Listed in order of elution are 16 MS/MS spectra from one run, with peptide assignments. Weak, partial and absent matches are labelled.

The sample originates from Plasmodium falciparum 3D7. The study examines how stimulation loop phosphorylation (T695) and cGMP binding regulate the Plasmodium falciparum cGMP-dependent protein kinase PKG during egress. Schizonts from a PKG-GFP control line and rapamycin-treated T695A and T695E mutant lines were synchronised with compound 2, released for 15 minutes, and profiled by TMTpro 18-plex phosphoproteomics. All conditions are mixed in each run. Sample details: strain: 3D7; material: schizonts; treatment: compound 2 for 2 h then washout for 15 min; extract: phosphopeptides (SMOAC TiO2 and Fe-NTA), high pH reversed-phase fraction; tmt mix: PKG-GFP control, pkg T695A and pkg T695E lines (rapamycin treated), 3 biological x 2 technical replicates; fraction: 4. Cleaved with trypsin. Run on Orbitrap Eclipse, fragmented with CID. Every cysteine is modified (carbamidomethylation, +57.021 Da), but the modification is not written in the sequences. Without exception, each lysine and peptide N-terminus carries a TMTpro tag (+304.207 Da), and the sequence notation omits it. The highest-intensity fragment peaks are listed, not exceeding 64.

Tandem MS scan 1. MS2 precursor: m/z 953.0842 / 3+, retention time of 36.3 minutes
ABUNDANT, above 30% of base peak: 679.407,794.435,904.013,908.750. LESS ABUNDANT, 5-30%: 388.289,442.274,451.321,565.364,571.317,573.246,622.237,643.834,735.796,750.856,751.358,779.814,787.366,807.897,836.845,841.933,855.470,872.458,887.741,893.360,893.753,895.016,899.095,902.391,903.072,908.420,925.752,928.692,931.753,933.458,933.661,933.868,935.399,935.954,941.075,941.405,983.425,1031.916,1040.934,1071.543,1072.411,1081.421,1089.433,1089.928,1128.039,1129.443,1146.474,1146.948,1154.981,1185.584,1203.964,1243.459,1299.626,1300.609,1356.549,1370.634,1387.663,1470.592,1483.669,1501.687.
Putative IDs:
- HEM[Oxidation]S[Phospho]ENDINSNNNYDNNK selected as M+1 | probable
- HEM[Oxidation]S[Phospho]ENDINSN[Deamidated]NNYDNNK | unlikely
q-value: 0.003
Protein match: Alanine--tRNA ligase (PF3D7_1367700, Q8ID31)
Taxon: Plasmodium falciparum
Precursor neutral mass: 2856.231 Da (M+1 peak)
Peaks accounted for for the first candidate:
y3+: 679.407
y4+: 794.435
y1+: 451.321
b15++ iso1: 1089.928
b8+: 1356.549
y2+: 565.364
y6+: 1071.543
b14++: 1031.916
y10++ iso1: 751.358
b7++: 622.237
b7-H3PO4++: 573.246
b12++: 893.360
y7+: 1185.584
y10++: 750.856
b2+: 571.317
b15++: 1089.433
b7+: 1243.459
y8+: 1299.626
b9++: 735.796
y10-NH3+: 1483.669
b9+: 1470.592
b1+: 442.274

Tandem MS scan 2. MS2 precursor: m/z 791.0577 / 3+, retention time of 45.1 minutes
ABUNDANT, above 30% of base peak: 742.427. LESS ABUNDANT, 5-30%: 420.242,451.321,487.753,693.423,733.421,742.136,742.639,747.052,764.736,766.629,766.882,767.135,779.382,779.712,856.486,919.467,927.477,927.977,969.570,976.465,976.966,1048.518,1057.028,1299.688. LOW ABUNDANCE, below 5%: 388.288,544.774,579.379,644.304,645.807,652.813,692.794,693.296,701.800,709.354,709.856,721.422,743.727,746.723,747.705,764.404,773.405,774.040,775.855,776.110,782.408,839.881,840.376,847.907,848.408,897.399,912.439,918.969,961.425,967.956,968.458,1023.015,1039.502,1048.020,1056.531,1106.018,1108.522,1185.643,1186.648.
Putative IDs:
- N[Deamidated]NRS[Phospho]NTNSELYNQK | probable
Error: +2.1 ppm
Protein match: Eukaryotic translation initation factor 4 gamma (PF3D7_1312900, C0H5B1)
Taxon: Plasmodium falciparum
Precursor neutral mass: 2370.151 Da
Peaks accounted for:
b1+: 420.242
b6-H3PO4++: 487.753
y1+: 451.321
y3+: 693.423
y13-H3PO4++: 927.477
y4+: 856.486
y5+: 969.570
y13++: 976.465
y8+: 1299.688
b10-H3PO4++ iso1: 709.856
b10-H3PO4++: 709.354
y13-NH3++ iso1: 968.458
y2+: 579.379
b12-H3PO4++ iso1: 848.408
b11++ iso1: 840.376
b9++: 701.800
b11++: 839.881
b7-H3PO4++: 544.774
b9-H2O++ iso1: 693.296
y13-NH3++: 967.956
y7+ iso1: 1186.648
b9-H3PO4++: 652.813
b12-H3PO4++: 847.907
b9-H2O++: 692.794
y7+: 1185.643

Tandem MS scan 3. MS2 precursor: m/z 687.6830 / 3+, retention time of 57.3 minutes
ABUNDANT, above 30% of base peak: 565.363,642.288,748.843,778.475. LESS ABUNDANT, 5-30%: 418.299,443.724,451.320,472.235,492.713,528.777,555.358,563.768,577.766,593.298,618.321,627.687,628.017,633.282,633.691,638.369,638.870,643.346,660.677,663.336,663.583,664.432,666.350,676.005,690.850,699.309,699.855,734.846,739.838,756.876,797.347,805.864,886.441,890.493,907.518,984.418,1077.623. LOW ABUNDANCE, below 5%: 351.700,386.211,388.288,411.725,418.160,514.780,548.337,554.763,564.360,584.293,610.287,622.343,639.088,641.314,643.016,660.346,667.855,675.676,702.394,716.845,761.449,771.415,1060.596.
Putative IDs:
- IHM[Oxidation]S[Phospho]N[Deamidated]GIENVNK | probable
Error: +0.6 ppm
Protein match: Basal complex transmembrane protein 2 (PF3D7_0704100, C0H4K4)
Taxon: Plasmodium falciparum
Precursor neutral mass: 2060.027 Da
Peaks accounted for:
y2+: 565.363
b10++: 748.843
b8++: 642.288
y4+: 778.475
b10-H3PO4++: 699.855
y3+: 664.432
prec-CH4SO+++: 666.350
y5+: 907.518
b8-H3PO4++: 593.298
y1+: 451.320
b5-H3PO4++: 443.724
b7++: 577.766
b2+: 555.358
y7+: 1077.623
b5++: 492.713
b9++: 699.309
b7-H3PO4++: 528.777
b10-H2O++: 739.838
b6-H3PO4++: 472.235
b11++: 805.864
b11-NH3++: 797.347
b1+: 418.299
y5-NH3+: 890.493
b5+: 984.418
b11-H3PO4++: 756.876
b8-H2O++: 633.282
b5-H3PO4+: 886.441
y7-NH3+: 1060.596
y2-NH3+: 548.337
y4-NH3+: 761.449
b4-H3PO4+: 771.415
b3++: 351.700
b4-H3PO4++: 386.211
b3+: 702.394

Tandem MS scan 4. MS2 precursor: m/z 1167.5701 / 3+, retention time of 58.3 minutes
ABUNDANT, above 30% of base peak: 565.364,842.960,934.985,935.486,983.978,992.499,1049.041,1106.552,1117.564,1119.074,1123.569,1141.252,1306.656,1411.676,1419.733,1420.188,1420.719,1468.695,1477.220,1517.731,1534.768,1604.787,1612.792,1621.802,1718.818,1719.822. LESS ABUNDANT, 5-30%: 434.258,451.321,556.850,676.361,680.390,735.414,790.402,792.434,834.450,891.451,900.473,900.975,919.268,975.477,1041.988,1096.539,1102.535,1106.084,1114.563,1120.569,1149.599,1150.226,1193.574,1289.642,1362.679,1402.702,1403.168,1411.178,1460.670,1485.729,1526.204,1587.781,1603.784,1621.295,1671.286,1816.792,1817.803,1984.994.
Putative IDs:
- EQNNTTNSLIDS[Phospho]DTNNNEKN[Deamidated]NK | probable
Error: -0.0 ppm
Protein match: Ubiquitin carboxyl-terminal hydrolase, putative (PF3D7_0726500, Q8IBJ1)
Taxon: Plasmodium falciparum
Precursor neutral mass: 3499.688 Da
Peaks accounted for:
y9++: 842.960
y2+: 565.364
b11+: 1534.768
b10+: 1419.733
b6+: 992.499
y11-H3PO4++ iso1: 935.486
y11++: 983.978
y11-H3PO4++: 934.985
b9+: 1306.656
b13-H3PO4+ iso1: 1719.822
b7+: 1106.552
y13-H3PO4++: 1049.041
b13-H3PO4+: 1718.818
b11-NH3+: 1517.731
y10++ iso1: 900.975
b4+: 790.402
y3+: 680.390
y1+: 451.321
y4++: 556.850
y9-NH3++: 834.450
b13+ iso1: 1817.803
b5+: 891.451
b6-NH3+: 975.477
y10++: 900.473
b8+: 1193.574
b1+: 434.258
b3+: 676.361
b12-H3PO4+: 1603.784
y7++: 735.414
b13+: 1816.792
b9-NH3+: 1289.642
y8++: 792.434

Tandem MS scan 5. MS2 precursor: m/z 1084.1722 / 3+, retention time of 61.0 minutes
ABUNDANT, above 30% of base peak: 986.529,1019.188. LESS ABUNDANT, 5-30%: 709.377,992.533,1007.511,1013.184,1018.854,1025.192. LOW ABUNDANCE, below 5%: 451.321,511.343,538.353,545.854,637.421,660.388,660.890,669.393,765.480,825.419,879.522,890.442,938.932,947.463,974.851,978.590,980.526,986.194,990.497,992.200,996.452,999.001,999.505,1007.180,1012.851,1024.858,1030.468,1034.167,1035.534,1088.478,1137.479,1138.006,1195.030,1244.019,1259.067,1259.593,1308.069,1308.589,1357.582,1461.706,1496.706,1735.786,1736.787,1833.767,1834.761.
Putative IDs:
- GRKAS[Phospho]NDS[Phospho]YENS[Phospho]DVNGAVSK | likely
- GRKAS[Phospho]NDSY[Phospho]ENS[Phospho]DVNGAVSK | unlikely
Protein match: DnaJ protein, putative (PF3D7_0823800, Q8IB72)
Taxon: Plasmodium falciparum
Precursor neutral mass: 3249.495 Da
Peaks accounted for for the first candidate:
b7++: 709.377
y7+: 978.590
b7-H3PO4++ iso1: 660.890
b7-H3PO4++: 660.388
y2+: 538.353
y6+: 879.522
y13-H3PO4+ iso1: 1736.787
y5+: 765.480
y1+: 451.321
y3+: 637.421
y13+ iso1: 1834.761
b5-H3PO4++: 545.854
b4++: 511.343
y13-H3PO4+: 1735.786
b9-H3PO4++: 825.419
b12-H3PO4++: 1030.468
y13+: 1833.767
b10++: 938.932

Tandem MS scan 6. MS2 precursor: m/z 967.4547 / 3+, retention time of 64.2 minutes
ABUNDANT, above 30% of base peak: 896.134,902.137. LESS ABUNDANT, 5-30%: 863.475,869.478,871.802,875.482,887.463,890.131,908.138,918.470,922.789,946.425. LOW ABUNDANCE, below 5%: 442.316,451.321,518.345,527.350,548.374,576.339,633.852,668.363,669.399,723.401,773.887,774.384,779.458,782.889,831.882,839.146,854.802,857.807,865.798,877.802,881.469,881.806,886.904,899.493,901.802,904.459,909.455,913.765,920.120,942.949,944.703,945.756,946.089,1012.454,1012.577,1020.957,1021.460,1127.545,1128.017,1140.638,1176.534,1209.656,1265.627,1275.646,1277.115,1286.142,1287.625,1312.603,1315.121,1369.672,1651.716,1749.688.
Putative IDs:
- NIHTEIQS[Phospho]CS[Phospho]DTS[Phospho]KK | possible
- NIHTEIQS[Phospho]CS[Phospho]DT[Phospho]SKK | possible
Protein match: Uncharacterized protein (PF3D7_0521000, Q8I3Q2)
Taxon: Plasmodium falciparum
Precursor neutral mass: 2899.342 Da
Peaks accounted for for the first candidate:
y1+: 451.321
b14-H3PO4++: 1176.534
b7+: 1140.638
b6+: 1012.577
b5+: 899.493
y4-H3PO4++: 527.350
y4++: 576.339
y8-H3PO4++: 831.882
b8-H3PO4+: 1209.656
y2++: 442.316
b11+: 1749.688
b3+: 669.399
b11-H3PO4+: 1651.716
y6-H3PO4++: 668.363
y5++: 633.852

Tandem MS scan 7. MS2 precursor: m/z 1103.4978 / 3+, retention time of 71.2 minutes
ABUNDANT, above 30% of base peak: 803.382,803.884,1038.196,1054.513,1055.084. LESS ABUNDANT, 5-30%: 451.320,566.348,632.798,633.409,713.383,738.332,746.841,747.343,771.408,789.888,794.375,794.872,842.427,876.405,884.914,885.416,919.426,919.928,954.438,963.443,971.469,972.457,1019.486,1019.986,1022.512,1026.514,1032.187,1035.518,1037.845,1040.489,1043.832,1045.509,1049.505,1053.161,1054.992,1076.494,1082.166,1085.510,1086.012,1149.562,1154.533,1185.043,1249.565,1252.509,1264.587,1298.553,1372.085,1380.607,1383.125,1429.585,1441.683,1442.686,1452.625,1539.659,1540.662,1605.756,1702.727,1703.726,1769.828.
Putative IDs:
- QHSNTYNDNNIYSSLNS[Phospho]EEM[Oxidation]DK selected as M+1 | confident
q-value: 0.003
Protein match: Uncharacterized protein (PF3D7_1313800, C0H5B3)
Taxon: Plasmodium falciparum
Precursor neutral mass: 3307.472 Da (M+1 peak)
Peaks accounted for:
b11++ iso1: 803.884
b11++: 803.382
b12++ iso1: 885.416
y1+: 451.320
b10++ iso1: 747.343
b10++: 746.841
b16++ iso1: 1086.012
b8+: 1264.587
y6-H3PO4+: 1040.489
y7-H3PO4+: 1154.533
b15-H2O++ iso1: 1019.986
b11+: 1605.756
b12++: 884.914
b16++: 1085.510
b13-H2O++ iso1: 919.928
y10+ iso1: 1540.662
y11+ iso1: 1703.726
b15-H2O++: 1019.486
y10+: 1539.659
y5-NH3+: 954.438
b6+: 1035.518
b12-NH3++: 876.405
y21-NH3++: 1429.585
y7+: 1252.509
b10-NH3++: 738.332
y10-H3PO4+ iso1: 1442.686
y2+: 566.348
y4+: 842.427
y9+: 1452.625
b11-NH3++: 794.872
b13-H2O++: 919.426
y5+: 971.469
y10-H3PO4+: 1441.683
y3+: 713.383
y11+: 1702.727
b8++: 632.798
b11-H2O++: 794.375
b4+: 771.408
b7+: 1149.562

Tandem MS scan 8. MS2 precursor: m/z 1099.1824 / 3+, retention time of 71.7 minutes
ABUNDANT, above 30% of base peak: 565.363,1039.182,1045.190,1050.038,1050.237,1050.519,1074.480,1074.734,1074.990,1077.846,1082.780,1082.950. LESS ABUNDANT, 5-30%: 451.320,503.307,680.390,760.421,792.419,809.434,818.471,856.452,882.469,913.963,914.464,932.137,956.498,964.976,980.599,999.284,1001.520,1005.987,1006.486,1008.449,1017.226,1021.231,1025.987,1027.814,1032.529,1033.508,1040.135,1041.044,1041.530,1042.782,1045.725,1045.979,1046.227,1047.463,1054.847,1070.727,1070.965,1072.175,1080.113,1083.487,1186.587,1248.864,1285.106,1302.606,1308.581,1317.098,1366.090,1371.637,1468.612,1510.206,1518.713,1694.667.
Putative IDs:
- KNEINM[Oxidation]NDQDS[Phospho]DETFEDNK selected as M+1 | confident
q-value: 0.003
Protein match: Uncharacterized protein (PF3D7_0820300, Q8IB38)
Taxon: Plasmodium falciparum
Precursor neutral mass: 3294.525 Da (M+1 peak)
Peaks accounted for:
y2+: 565.363
b8++: 792.419
b10++ iso1: 914.464
b10++: 913.963
b12-H3PO4++ iso1: 1006.486
y1+: 451.320
b12-H2O++: 1045.979
y7+: 1186.587
y5+: 956.498
y3+: 680.390
b12-H3PO4++: 1005.987
y11-NH3+: 1694.667
y9+: 1468.612
b3+: 980.599
y4+: 809.434
b9++: 856.452

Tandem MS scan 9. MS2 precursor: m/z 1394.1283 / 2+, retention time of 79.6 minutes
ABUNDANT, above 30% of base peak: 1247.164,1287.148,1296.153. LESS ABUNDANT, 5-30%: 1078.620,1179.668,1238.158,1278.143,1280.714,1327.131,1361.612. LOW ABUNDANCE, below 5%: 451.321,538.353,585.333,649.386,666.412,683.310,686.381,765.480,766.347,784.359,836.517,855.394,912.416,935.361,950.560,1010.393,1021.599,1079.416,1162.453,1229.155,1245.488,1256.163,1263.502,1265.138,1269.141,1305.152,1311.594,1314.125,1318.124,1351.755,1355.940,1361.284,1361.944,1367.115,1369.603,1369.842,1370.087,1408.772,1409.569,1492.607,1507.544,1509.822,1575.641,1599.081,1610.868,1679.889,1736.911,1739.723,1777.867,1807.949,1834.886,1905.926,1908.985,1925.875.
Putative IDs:
- GAS[Phospho]T[Phospho]TAGS[Phospho]TTGATTGANAVQSK | probable
Error: -0.1 ppm
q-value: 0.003
Protein match: Knob-associated histidine-rich protein (PF3D7_0202000, Q9TY99)
Taxon: Plasmodium falciparum
Precursor neutral mass: 2786.242 Da
Peaks accounted for:
y8+: 1078.620
y10+: 1280.714
y9+: 1179.668
y6+: 950.560
y3+: 666.412
y12+: 1408.772
y16-H3PO4+: 1736.911
y2+: 538.353
y5+: 836.517
y14+: 1610.868
y13+: 1509.822
y17+: 1905.926
y16+: 1834.886
b6-H2O+: 935.361
b12-H3PO4+: 1409.569
y4+: 765.480
y1+: 451.321
y7+: 1021.599
y11+: 1351.755
b8-H3PO4+: 1079.416
b12+: 1507.544
y18-H3PO4+: 1908.985
b16-H3PO4+: 1739.723
b7+: 1010.393
y15+: 1777.867
y17-H3PO4+: 1807.949
b7-H3PO4+: 912.416
b5-H3PO4+: 784.359
b6-H3PO4+: 855.394
y15-H3PO4+: 1679.889
y3-NH3+: 649.386
b4-H3PO4+: 683.310

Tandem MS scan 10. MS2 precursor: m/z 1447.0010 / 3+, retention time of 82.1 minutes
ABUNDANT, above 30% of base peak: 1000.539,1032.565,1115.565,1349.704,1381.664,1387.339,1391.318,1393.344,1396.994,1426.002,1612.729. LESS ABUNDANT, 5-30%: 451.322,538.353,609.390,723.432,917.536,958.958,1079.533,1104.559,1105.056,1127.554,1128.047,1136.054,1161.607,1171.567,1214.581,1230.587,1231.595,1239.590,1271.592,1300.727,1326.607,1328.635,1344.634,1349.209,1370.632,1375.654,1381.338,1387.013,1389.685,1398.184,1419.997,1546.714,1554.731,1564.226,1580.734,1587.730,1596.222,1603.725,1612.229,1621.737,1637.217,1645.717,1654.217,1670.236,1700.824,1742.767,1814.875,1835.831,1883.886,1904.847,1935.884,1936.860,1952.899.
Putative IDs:
- INGTNIDEM[Oxidation]NHIEN[Deamidated]QLNS[Phospho]SNNQLNDDNYNASK | possible
- INGTNIDEM[Oxidation]N[Deamidated]HIENQLNS[Phospho]SNNQLNDDNYNASK | unlikely
- INGTNIDEM[Oxidation]NHIENQLNS[Phospho]SN[Deamidated]NQLNDDNYNASK | unlikely
Precursor neutral mass: 4337.981 Da
Peaks accounted for for the first candidate:
b7+: 1032.565
y6+: 1000.539
y7+: 1115.565
b25++: 1612.729
y9+: 1344.634
y8+ iso1: 1231.595
b17-NH3++: 1128.047
b16++: 1079.533
b26++: 1670.236
b6+: 917.536
y8+: 1230.587
y25-NH3++: 1645.717
b8+: 1161.607
b14++: 958.958
y4+: 723.432
y1+: 451.322
y25++: 1654.217
b17-H2O++: 1127.554
y14-NH3+: 1883.886
y3+: 609.390
b19-H3PO4++: 1214.581
y2+: 538.353
b20-H3PO4++: 1271.592

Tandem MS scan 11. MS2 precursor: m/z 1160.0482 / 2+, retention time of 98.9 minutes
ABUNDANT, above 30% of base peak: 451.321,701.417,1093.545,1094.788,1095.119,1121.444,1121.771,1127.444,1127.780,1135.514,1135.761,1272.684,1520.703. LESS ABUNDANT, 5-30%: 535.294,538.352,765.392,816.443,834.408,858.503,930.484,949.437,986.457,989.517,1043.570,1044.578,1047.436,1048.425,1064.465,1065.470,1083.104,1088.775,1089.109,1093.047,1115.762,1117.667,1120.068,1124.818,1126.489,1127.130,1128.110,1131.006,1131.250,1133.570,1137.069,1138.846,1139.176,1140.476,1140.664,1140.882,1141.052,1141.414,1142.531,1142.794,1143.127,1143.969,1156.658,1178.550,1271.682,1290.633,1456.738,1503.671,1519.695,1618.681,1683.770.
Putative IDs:
- NNTMS[Phospho]DDILNDYSK selected as M+1 | probable
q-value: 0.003
Protein match: Erythrocyte membrane-associated antigen (PF3D7_0703500, Q8IC35)
Taxon: Plasmodium falciparum
Precursor neutral mass: 2318.082 Da (M+1 peak)
Peaks accounted for:
y3+: 701.417
y8+ iso1: 1272.684
b11-H3PO4+ iso1: 1520.703
y1+: 451.321
b7-H3PO4+ iso1: 1065.470
b7-H3PO4+: 1064.465
y5+: 930.484
b6-H3PO4+: 949.437
y8+: 1271.682
y6+ iso1: 1044.578
b11-H3PO4+: 1519.695
y2+: 538.352
y6+: 1043.570
y4+: 816.443
y7+: 1156.658
b5-H3PO4+: 834.408
b4+: 765.392
b9-H3PO4+: 1290.633

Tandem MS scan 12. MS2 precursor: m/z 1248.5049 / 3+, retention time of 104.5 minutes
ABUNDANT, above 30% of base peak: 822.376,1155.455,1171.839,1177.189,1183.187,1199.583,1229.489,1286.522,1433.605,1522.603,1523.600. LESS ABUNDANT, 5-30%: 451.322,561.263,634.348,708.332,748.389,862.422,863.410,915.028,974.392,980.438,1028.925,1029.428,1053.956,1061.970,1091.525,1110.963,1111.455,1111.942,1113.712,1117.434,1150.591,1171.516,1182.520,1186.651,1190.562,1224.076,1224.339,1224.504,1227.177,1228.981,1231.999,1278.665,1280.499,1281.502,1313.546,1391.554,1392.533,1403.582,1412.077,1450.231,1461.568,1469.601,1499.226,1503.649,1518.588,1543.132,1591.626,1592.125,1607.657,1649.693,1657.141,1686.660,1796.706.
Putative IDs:
- SQNNAS[Phospho]GENFSQM[Oxidation]NFYNQYS[Phospho]GANFEQER selected as M+2 | possible
- SQNNAS[Phospho]GENFSQM[Oxidation]N[Deamidated]FYNQYS[Phospho]GANFEQER selected as M+1 | unlikely
- SQNNAS[Phospho]GENFSQ[Deamidated]M[Oxidation]NFYNQYS[Phospho]GANFEQER selected as M+1 | unlikely
Precursor neutral mass: 3742.493 Da (M+2 peak)
Peaks accounted for for the first candidate:
b10+: 1433.605
y6+: 822.376
y12+ iso1: 1523.600
b8-NH3+: 1155.455
y12+: 1522.603
b9+: 1286.522
y9+: 1117.434
y10+ iso1: 1281.502
y5+: 708.332
b4+: 748.389
y10-H3PO4+: 1182.520
y4+: 561.263
y10+: 1280.499
b3+: 634.348

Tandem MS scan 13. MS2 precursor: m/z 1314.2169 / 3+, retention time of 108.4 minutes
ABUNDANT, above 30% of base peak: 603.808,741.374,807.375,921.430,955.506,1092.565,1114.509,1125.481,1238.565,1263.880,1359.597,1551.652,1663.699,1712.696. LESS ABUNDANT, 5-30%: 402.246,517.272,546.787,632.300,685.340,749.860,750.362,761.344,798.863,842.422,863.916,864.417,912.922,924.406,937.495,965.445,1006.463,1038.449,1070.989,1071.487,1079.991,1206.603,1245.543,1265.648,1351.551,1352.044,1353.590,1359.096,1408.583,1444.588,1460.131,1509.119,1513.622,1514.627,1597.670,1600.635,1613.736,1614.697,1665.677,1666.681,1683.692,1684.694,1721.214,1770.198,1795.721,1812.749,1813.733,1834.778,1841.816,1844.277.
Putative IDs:
- FSSDTLHNYEDIDSTES[Phospho]TCDLSNYEDDLNR selected as M+1 | possible
- FSSDTLHNYEDIDS[Phospho]TESTCDLSNYEDDLNR selected as M+1 | unlikely
- FSSDTLHNYEDIDST[Phospho]ESTCDLSNYEDDLNR selected as M+1 | unlikely
- FSSDTLHNYEDIDSTEST[Phospho]CDLSNYEDDLNR selected as M+1 | unlikely
Protein match: Clathrin heavy chain (PF3D7_1219100, Q8I5L6)
Taxon: Plasmodium falciparum
Precursor neutral mass: 3939.629 Da (M+1 peak)
Peaks accounted for for the first candidate:
b13++: 921.430
b11++: 807.375
y10+: 1238.565
y9+: 1125.481
b4+: 741.374
b6+: 955.506
b21-H3PO4++ iso1: 1359.597
b7+: 1092.565
b8++: 603.808
b17-H3PO4++: 1114.509
y4+: 517.272
b12++ iso1: 864.417
y8+: 1038.449
y7+: 924.406
b16-NH3++: 1071.487
b10++ iso1: 750.362
b20++ iso1: 1352.044
b10++: 749.860
b16++: 1079.991
y14-H3PO4+ iso1: 1684.694
b12++: 863.916
y6+: 761.344
b9++: 685.340
b5+: 842.422
y3+: 402.246
y11+: 1353.590
b11+: 1613.736
b16-H2O++: 1070.989
y12+ iso1: 1514.627
y12+: 1513.622
y14-H3PO4+: 1683.692
b6-H2O+: 937.495
y5+: 632.300
b13-NH3++: 912.922
b21-H3PO4++: 1359.096
b20++: 1351.551
b11-NH3++: 798.863
b15-H2O++: 1006.463
b7++: 546.787
b8+: 1206.603
y15-H3PO4+: 1812.749

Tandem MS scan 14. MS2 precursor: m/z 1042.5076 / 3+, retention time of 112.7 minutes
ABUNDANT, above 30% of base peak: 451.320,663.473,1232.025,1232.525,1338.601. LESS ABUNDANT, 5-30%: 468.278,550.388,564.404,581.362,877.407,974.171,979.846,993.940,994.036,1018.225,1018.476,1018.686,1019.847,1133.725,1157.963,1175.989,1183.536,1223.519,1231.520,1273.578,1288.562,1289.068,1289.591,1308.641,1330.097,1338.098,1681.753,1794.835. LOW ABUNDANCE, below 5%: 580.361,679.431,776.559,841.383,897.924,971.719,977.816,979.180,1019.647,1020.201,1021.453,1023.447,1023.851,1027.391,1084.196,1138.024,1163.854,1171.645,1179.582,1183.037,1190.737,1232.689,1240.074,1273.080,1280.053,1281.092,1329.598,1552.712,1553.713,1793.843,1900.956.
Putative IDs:
- YIPNEEEQ[Deamidated]DEELCS[Phospho]NNILVK | likely
- YIPN[Deamidated]EEEQDEELCS[Phospho]NNILVK | unlikely
- YIPNEEEQDEELCS[Phospho]NNILVK selected as M+1 | unlikely
Protein match: Uncharacterized protein PF3D7_0207100 (PF3D7_0207100, O96160)
Taxon: Plasmodium falciparum
Precursor neutral mass: 3124.501 Da
Peaks accounted for for the first candidate:
y1+: 451.320
y3+: 663.473
b2+: 581.362
y2+: 550.388
y19++ iso1: 1330.097
y18++ iso1: 1273.578
b1+: 468.278
b12+: 1794.835
b11+: 1681.753
b8+: 1308.641
y18++: 1273.080
y19++: 1329.598
y4+: 776.559
y7+: 1171.645
b10+ iso1: 1553.713
b10+: 1552.712
b7+: 1179.582

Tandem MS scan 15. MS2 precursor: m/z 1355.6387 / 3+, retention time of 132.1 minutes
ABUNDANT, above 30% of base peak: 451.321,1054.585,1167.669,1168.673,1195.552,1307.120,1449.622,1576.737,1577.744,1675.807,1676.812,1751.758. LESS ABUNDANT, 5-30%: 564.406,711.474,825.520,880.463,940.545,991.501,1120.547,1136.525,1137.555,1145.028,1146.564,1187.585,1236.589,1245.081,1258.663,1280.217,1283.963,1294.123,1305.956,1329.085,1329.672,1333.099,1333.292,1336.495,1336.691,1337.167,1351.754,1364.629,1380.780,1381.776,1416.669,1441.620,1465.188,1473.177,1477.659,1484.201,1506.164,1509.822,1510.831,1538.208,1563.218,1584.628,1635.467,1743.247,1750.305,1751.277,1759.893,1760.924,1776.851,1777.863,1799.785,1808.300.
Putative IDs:
- NETNDLENENVVTS[Phospho]M[Oxidation]DVSYENVLNDNFIK selected as M+1 | possible
- NETNDLENENVVTSM[Oxidation]DVS[Phospho]YENVLNDNFIK selected as M+1 | unlikely
- NETNDLENENVVTSM[Oxidation]DVSY[Phospho]ENVLNDNFIK selected as M+1 | unlikely
Protein match: GRIP and coiled-coil domain-containing protein (PF3D7_0305200, O97237)
Taxon: Plasmodium falciparum
Precursor neutral mass: 4063.894 Da (M+1 peak)
Peaks accounted for for the first candidate:
b12+ iso1: 1676.812
b12+: 1675.807
y1+: 451.321
b11+ iso1: 1577.744
y7+ iso1: 1168.673
y7+: 1167.669
b11+: 1576.737
y6+: 1054.585
y5+: 940.545
b7+: 1120.547
b13+ iso1: 1777.863
y2+: 564.406
y12++: 880.463
y4+: 825.520
y9+ iso1: 1381.776
y27-NH3++: 1750.305
y12+: 1759.893
b6+: 991.501
y9+: 1380.780
y10+ iso1: 1510.831
b13+: 1776.851
y19++: 1294.123
b10+: 1477.659
y3+: 711.474
y10+: 1509.822

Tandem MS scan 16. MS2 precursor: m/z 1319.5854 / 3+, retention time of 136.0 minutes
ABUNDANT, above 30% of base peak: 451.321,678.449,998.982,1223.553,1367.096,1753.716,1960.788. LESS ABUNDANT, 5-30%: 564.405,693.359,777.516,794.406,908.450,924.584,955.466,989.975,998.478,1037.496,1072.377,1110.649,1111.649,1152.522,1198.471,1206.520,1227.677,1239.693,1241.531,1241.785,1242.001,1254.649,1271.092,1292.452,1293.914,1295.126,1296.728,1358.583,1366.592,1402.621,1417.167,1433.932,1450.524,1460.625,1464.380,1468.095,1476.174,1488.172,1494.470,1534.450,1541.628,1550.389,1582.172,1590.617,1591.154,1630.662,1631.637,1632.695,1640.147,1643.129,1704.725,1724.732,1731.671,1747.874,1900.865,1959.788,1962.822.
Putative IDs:
- CEVTNEDAPS[Phospho]DEDISYEDDFEGEFVNLK selected as M+2 | likely
- CEVTNEDAPSDEDIS[Phospho]YEDDFEGEFVNLK selected as M+2 | unlikely
Protein match: protein-serine/threonine phosphatase (PF3D7_1012700, Q8IJR8)
Taxon: Plasmodium falciparum
Precursor neutral mass: 3955.734 Da (M+2 peak)
Peaks accounted for for the first candidate:
b8+: 1223.553
y20++ iso1: 1367.096
y1+: 451.321
b14+ iso1: 1960.788
y3+: 678.449
y14++ iso1: 998.982
y7+ iso1: 1111.649
y5+: 924.584
b14+: 1959.788
y14++: 998.478
y7+: 1110.649
y20++: 1366.592
y4+: 777.516
b7+: 1152.522
y2+: 564.405
b6+: 1037.496
y14-NH3++: 989.975
b12+: 1731.671
y8+: 1239.693
b4+: 794.406
b5+: 908.450
b3+: 693.359
b8-NH3+: 1206.520